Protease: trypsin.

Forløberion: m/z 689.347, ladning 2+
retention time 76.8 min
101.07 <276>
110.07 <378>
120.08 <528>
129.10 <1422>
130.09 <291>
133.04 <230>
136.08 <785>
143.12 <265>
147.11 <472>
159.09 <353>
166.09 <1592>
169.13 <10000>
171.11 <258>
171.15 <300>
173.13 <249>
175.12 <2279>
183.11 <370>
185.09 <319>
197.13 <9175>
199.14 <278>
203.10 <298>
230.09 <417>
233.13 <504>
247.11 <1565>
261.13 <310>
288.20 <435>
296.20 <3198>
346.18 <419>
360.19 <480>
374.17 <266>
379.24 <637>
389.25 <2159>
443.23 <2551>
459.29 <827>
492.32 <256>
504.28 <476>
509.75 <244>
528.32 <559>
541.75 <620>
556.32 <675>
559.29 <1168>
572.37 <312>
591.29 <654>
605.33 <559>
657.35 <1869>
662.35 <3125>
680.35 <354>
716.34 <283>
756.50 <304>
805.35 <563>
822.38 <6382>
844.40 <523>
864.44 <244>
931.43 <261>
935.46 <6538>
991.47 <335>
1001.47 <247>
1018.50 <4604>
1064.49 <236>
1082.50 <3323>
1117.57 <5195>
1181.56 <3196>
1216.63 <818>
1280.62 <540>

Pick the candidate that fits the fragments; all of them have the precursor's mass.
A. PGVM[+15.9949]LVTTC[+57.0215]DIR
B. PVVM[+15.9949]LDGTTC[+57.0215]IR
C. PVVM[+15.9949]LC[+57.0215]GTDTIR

Option C.

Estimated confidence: 0.99
Fragment annotation: 133.04 C(cam) immonium; 169.13 a(2); 171.15 int. VV-CO; 175.12 y(1); 197.13 b(2); 199.14 int. VV; 233.13 int. M[+15.9949]L-CO; 247.11 int. VM[+15.9949]; 261.13 int. M[+15.9949]L; 288.20 y(2); 296.20 b(3); 346.18 int. VVM[+15.9949]; 360.19 int. VM[+15.9949]L; 379.24 b(4)-CH4SO; 389.25 y(3); 443.23 b(4); 492.32 b(5)-CH4SO; 504.28 y(4); 509.75 y(9)-CH4SO++; 528.32 a(5); 541.75 y(9)++; 556.32 b(5); 559.29 y(10)-CH4SO++; 591.29 y(10)++; 605.33 y(5); 657.35 precursor-CH4SO++; 662.35 y(6); 680.35 precursor-H2O++; 716.34 b(6); 805.35 y(7)-NH3; 822.38 y(7); 935.46 y(8); 1018.50 y(9)-CH4SO; 1064.49 y(9)-H2O; 1082.50 y(9); 1117.57 y(10)-CH4SO; 1181.56 y(10); 1216.63 y(11)-CH4SO; 1280.62 y(11)